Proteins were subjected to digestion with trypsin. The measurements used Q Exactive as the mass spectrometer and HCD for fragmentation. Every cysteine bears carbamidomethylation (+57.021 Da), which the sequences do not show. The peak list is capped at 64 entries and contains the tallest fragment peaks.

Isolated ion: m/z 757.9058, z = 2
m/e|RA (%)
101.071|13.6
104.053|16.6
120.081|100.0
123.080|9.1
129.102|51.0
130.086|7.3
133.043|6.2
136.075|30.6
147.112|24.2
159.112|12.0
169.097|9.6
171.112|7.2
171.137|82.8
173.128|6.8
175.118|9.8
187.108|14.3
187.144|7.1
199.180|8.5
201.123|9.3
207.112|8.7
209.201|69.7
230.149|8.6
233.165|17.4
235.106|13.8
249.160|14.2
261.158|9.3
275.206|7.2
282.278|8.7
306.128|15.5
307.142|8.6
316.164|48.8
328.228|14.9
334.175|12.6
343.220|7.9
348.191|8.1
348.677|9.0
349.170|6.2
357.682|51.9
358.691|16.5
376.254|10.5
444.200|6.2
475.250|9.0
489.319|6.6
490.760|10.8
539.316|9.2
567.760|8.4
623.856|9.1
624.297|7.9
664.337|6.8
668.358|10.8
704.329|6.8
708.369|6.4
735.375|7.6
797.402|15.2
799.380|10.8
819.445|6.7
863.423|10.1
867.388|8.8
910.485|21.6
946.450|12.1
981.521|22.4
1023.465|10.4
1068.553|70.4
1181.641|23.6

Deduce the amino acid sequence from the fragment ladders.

Neutral precursor mass: 1513.797 Da, from m/z 757.9058 at charge 2+.

y-ion ladder, read starting at the C-terminus, from H2O plus a proton (19.018):
y1 147.112: +128.094 = K
y2 275.206: +128.094 = K
y3 376.254: +101.048 = T
y4 539.316: +163.062 = Y
y5 668.358: +129.042 = E
y6 797.402: +129.044 = E
y7 910.485: +113.083 = L/I
y8 981.521: +71.036 = A
y9 1068.553: +87.032 = S
y10 1181.641: +113.088 = L/I
Gap from the last y ion to MH+: 333.16 = a gap that may be F + W (this step gives no order)

b ladder, starting at 1.007 for a proton, read from the N-terminus:
b2 187.108: +186.101 = a gap that may be S + V (this step gives no order)
b3 334.175: +147.067 = F

The steps fix (186.101 Da)FLSALEEYTKK, where a mass stands for residues that they leave open. L is written for L/I.

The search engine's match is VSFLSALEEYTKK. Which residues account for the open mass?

VS accounts for the 186.101 gap (calc. 186.100).
Whole peptide: calculated 1513.803 Da, measured 1513.797.

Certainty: 0.99
Ions assigned:
ion	m/z
y1	147.11
y2	275.21
y3	376.25
y4	539.32
y5	668.36
y6	797.40
y7	910.49
y8	981.52
y9	1068.55
y10	1181.64
y12²⁺	708.37
b2	187.11
b3	334.18
y1-H2O	129.10
y1-NH3	130.09
b2-H2O	169.10
b3-H2O	316.16
a2	159.11
int. LS-CO	173.13
int. LS	201.12
int. SF-CO	207.11
int. TK	230.15
int. FL-CO	233.17
int. SF	235.11
int. FL	261.16
int. SFL	348.19
F immonium	120.08
Y immonium	136.08